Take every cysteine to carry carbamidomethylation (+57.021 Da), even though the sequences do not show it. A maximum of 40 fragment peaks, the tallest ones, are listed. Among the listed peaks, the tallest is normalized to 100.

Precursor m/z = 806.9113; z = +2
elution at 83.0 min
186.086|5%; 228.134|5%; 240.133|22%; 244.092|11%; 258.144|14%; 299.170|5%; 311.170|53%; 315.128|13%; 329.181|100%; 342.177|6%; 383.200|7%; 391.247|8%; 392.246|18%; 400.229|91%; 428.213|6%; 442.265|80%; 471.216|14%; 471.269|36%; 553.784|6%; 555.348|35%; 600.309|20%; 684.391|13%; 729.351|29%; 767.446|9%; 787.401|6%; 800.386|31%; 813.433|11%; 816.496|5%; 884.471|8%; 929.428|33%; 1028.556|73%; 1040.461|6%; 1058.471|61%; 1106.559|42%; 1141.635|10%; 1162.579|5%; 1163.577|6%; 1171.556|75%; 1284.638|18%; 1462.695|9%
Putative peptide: (+43.01)-LTAIIEEAEEAPGAR
Probability correct: 99%
Modified residues: carbamylation on the N-terminus
Theoretical neutral mass: 1611.8104 Da
Precursor mass error: -1.5 ppm
Matched intensity: 74%
Bond coverage: 10 of 14
Protein: Epiplakin (EPPK1, P58107)
Organism: Homo sapiens
Stretches of unproven order: L1-T2, P12-R15
Peak labels: 240.13 b_2-H2O | 258.14 b_2 | 311.17 b_3-H2O | 329.18 b_3 | 383.20 y_4-NH3 | 400.23 y_4 | 442.27 b_4 | 471.27 y_5 | 555.35 b_5 | 600.31 y_6 | 684.39 b_6 | 729.35 y_7 | 800.39 y_8 | 813.43 b_7 | 884.47 b_8 | 929.43 y_9 | 1040.46 y_10-H2O | 1058.47 y_10 | 1171.56 y_11 | 1284.64 y_12

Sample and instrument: Organism: Homo sapiens. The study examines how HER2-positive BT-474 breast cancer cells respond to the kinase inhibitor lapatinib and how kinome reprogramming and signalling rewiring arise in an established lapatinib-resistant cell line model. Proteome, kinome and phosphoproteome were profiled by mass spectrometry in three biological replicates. Recorded for this sample: strain: BT-474; material: cultured breast cancer cells; extract: full proteome, hydrophilic strong anion exchange fractionation; fraction: 16. Protease for the digest: trypsin. The fragments were produced by HCD.